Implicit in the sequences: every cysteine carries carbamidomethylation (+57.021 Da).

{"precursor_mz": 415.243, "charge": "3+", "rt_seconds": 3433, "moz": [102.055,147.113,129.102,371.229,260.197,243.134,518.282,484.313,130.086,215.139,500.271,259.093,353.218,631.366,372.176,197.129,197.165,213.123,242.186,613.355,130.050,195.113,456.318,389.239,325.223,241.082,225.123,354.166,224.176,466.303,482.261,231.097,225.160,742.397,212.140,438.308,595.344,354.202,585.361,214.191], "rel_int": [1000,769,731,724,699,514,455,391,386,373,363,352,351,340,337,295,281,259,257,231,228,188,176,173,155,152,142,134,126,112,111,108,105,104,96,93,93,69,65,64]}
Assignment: KLELELEELK
Chance of being right: 0.99
Runners-up: nothing close
Formula: C56H98N12O19; Monoisotopic mass: 1242.7071 Da; Bonds covered: 8 of 9; Protein: Myosin-14 (Myh14, Q6URW6); Position in protein: 1642-1651; Protein's organism: Mus musculus; Measured neutral mass: 1242.707 Da; Stretches of unproven order: K1-L2
Fragment annotation:
- 147.113: y1 +K
- 260.197: y2 +L
- 389.239: y3 +E
- 518.282: y4 +E
- 631.366: y5 +L
- 242.186: b2 +KL
- 371.229: b3 +E
- 484.313: b4 +L
- 613.355: b5 +E
- 129.102: y1-H2O
- 130.086: y1-NH3
- 500.271: y4-H2O
- 742.397: y6-H2O
- 224.176: b2-H2O
- 225.160: b2-NH3
- 353.218: b3-H2O
- 354.202: b3-NH3
- 466.303: b4-H2O
- 595.344: b5-H2O
- 214.191: a2
- 456.318: a4
- 585.361: a5
- 215.139: int. LE-CO
- 225.123: int. LE-H2O
- 231.097: int. EE-CO
- 241.082: int. EE-H2O
- 243.134: int. LE
- 259.093: int. EE
- 354.166: int. ELE-H2O
- 372.176: int. ELE
- 102.055: imm E

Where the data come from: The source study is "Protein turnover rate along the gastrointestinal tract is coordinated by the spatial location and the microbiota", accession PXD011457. Sample source (organism): Mus musculus. Recorded for this sample: fraction: SAX fraction pH 3. Digestion enzyme: trypsin. Fragmentation used: HCD.